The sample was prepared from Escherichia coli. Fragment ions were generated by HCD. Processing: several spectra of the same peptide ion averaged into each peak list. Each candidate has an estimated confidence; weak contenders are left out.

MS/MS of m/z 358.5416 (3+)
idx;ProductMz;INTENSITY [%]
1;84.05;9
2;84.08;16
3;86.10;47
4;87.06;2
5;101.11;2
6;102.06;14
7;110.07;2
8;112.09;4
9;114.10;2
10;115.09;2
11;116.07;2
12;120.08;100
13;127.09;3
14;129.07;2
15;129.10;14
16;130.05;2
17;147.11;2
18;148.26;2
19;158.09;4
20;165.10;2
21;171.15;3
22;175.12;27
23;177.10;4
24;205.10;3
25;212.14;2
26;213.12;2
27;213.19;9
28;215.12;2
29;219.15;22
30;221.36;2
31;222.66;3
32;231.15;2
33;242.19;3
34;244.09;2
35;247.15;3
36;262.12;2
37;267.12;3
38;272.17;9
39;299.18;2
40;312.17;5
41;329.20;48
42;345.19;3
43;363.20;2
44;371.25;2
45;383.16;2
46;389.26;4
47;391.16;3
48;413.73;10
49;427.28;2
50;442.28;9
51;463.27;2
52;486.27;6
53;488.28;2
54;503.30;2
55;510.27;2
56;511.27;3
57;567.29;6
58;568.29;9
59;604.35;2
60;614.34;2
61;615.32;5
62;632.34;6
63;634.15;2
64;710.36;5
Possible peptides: {"KLFNELGPR": "99%"}
Modifications: none
Elemental formula: C49H80N14O13
Theoretical neutral mass: 1072.6029 Da
Protein: Large ribosomal subunit protein bL17 (rplQ, P0AG44)
Residues: 78-86
Taxon: Escherichia coli
Residues the ladder does not order: K1-L2
Peak identities: {"Imm-E-H2O": 84.05, "Imm-K-NH3": 84.08, "Imm-L/I": 86.10, "Imm-N": 87.06, "a1": 101.11, "Imm-E": 102.06, "Imm-R-NH3": 112.09, "Imm-F": 120.08, "y1-NH3": 158.09, "y3^2+": 165.10, "y1": 175.12, "b2": 242.19, "internal NE": 244.09, "internal FN": 262.12, "y2": 272.17, "y3-NH3": 312.17, "y3": 329.20, "b3-H2O": 371.25, "b3": 389.26, "internal FNE": 391.16, "y4": 442.28, "b4-NH3": 486.27, "b4": 503.30, "a5": 604.35, "b5-H2O": 614.34, "b5-NH3": 615.32, "b5": 632.34}